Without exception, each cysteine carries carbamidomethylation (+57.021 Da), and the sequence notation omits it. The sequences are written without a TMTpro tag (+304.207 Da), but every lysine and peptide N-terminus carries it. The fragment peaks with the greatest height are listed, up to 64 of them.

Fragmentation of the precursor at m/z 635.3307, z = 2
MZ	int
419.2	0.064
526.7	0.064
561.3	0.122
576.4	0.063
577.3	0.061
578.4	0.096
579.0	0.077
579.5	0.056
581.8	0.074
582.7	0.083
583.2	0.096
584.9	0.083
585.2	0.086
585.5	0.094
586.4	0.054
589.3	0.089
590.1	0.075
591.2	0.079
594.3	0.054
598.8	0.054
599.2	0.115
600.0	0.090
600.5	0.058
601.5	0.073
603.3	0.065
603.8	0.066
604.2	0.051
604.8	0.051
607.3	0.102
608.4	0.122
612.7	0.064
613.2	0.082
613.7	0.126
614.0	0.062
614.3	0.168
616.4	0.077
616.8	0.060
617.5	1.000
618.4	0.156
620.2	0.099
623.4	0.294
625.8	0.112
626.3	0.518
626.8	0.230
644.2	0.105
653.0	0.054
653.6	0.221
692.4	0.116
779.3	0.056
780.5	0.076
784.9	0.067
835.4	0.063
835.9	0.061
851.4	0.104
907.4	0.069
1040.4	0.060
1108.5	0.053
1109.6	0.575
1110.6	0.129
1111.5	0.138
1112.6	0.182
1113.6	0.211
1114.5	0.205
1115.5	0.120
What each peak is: y5 578.4, y7 780.5, y8 851.4, b1 419.2, b3 561.3, b4 692.4, b5 779.3, b6 907.4, parent-H2O²⁺ 626.3
Possible peptides:
1. NAAMSQSTR	0.75
2. something unlisted	0.25
Observed mass: 1268.647 Da

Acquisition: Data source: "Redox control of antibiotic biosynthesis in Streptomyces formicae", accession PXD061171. The sample under study is from Streptomyces formicae. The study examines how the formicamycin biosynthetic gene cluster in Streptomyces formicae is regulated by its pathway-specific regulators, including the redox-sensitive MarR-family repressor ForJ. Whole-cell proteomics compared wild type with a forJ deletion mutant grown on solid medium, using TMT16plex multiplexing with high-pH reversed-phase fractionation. The proteins were cleaved with trypsin. The instrument in this experiment was Orbitrap Eclipse; ions were fragmented by CID. MS2 resolution: low (0.5 m/z tolerance).